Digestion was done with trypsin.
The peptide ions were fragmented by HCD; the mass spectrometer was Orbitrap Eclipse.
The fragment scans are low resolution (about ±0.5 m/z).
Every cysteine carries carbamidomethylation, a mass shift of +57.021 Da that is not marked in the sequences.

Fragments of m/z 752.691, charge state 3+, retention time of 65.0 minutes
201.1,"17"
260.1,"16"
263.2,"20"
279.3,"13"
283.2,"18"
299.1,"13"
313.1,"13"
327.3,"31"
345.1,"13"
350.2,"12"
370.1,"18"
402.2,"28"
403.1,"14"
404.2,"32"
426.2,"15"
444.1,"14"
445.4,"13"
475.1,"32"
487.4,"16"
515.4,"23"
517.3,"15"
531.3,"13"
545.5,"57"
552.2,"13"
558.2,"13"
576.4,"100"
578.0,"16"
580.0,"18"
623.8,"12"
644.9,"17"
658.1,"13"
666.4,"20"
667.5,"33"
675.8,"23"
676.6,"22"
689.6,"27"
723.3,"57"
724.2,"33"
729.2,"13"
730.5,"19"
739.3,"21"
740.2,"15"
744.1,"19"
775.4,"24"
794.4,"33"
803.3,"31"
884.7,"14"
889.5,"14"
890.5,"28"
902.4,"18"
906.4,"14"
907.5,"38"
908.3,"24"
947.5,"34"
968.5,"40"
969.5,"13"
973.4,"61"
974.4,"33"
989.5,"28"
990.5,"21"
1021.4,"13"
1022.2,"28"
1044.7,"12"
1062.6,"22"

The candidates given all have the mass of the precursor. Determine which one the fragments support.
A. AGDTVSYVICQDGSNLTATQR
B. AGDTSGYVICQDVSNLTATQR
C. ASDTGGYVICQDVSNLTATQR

Choice A (AGDTVSYVICQDGSNLTATQR).

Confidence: confident, 99%
Interpreted peaks:
y5	576.4
b19-H2O++	968.5
y9	947.5
y3	404.2
y4	475.1
y7	803.3
y8	890.5
y6	689.6
b8-H2O or b15-H2O++	775.4
y12++	675.8
y10	1062.6
b5-H2O	426.2
b9	906.4
b5	444.1
y5-H2O	558.2
b6	531.3
b4	345.1